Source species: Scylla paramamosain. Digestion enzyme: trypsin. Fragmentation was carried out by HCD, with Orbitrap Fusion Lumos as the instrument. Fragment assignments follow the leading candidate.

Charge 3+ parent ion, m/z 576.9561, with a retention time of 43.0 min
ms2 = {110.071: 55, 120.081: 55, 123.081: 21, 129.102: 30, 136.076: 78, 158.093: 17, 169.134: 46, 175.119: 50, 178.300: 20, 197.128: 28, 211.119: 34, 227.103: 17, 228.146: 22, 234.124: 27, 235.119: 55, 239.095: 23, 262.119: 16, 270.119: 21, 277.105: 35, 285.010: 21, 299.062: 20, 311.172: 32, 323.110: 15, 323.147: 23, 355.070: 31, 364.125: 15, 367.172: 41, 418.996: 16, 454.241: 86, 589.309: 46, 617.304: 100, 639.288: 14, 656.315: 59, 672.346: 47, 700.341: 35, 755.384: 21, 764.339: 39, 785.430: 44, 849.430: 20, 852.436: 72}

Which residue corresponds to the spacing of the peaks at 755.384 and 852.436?
Observed 97.052, residue mass 97.053, matched to proline (P).

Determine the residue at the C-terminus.
Residue: arginine (R).

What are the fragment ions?
120.081 = imm. F | 136.076 = imm. Y | 158.093 = y1-NH3 | 169.134 = internal-PV-CO | 175.119 = y1 | 197.128 = internal-PV | 211.119 = b2-NH3 | 227.103 = internal-PE | 228.146 = b2 | 234.124 = internal-NF-CO | 262.119 = internal-NF | 311.172 = internal-PVN | 454.241 = b4 | 589.309 = a5 | 617.304 = b5 | 639.288 = y5-NH3 | 656.315 = y5 | 700.341 = b6-CH4SO | 755.384 = y6 | 764.339 = b6 | 852.436 = y7

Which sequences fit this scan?
ARPEYM[Oxidation]IPVNFYGR (99%)

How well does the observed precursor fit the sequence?
Error in ppm: +0.6 (calculated m/z 576.9557).

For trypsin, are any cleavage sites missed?
Zero.

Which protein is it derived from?
Alpha-1,4 glucan phosphorylase (O3P69_009645, A0AAW0SUC6), residues 193 to 206.